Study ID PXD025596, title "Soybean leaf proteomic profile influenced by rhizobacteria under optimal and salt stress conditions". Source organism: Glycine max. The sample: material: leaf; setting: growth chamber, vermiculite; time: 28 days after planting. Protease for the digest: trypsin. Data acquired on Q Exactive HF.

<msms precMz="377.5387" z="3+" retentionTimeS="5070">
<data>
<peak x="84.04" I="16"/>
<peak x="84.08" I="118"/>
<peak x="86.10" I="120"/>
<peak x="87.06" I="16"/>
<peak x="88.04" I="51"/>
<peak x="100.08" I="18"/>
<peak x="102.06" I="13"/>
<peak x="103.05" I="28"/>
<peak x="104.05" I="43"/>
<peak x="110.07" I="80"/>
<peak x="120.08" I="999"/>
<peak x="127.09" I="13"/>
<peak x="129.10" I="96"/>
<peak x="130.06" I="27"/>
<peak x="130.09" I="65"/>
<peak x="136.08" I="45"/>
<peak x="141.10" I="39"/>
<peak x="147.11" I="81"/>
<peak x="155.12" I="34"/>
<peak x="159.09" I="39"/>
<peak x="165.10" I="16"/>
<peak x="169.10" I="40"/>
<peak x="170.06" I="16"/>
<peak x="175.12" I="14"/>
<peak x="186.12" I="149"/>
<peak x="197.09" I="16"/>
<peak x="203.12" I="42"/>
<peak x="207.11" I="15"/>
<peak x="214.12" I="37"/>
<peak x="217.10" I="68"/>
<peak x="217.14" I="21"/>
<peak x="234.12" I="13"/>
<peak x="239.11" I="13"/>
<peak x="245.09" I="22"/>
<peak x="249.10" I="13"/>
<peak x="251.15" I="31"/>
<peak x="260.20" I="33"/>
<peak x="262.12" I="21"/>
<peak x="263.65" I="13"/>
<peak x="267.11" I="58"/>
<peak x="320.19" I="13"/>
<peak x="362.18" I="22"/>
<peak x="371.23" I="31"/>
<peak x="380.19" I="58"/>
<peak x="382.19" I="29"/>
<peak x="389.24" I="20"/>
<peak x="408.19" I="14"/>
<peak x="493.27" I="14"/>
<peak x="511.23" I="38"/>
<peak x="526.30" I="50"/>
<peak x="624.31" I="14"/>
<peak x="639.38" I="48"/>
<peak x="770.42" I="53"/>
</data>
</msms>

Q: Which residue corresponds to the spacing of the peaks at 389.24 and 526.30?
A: gap=137.06; residue=histidine (H); residue mass=137.06

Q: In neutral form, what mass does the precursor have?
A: 1129.594 Da; that is (m/z − 1.00728) times 3.

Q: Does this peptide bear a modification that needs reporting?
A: No, nothing to report.

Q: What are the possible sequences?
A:
1) FNVMLHELK (near certain, 99%)

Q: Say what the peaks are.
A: 147.11 -> y1, 260.20 -> y2, 389.24 -> y3, 526.30 -> y4, 263.65 -> y4++, 639.38 -> y5, 320.19 -> y5++, 770.42 -> y6, 262.12 -> b2, 129.10 -> y1-H2O, 130.09 -> y1-NH3, 371.23 -> y3-H2O, 245.09 -> b2-NH3, 234.12 -> a2, 186.12 -> int NV-CO, 214.12 -> int NV, 239.11 -> int HE-CO, 249.10 -> int HE-H2O, 251.15 -> int LH, 267.11 -> int HE, 362.18 -> int LHE-H2O, 380.19 -> int LHE, 382.19 -> int MLH, 493.27 -> int LHEL, 511.23 -> int MLHE, 84.04 -> E-H2O immonium, 84.08 -> K-NH3 immonium, 86.10 -> L/I immonium, 87.06 -> N immonium, 102.06 -> E immonium, 104.05 -> M immonium, 110.07 -> H immonium, 120.08 -> F immonium

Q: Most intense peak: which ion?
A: The ion F immonium accounts for m/z 120.08: the immonium ion of phenylalanine.

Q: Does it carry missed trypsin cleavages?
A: No, none.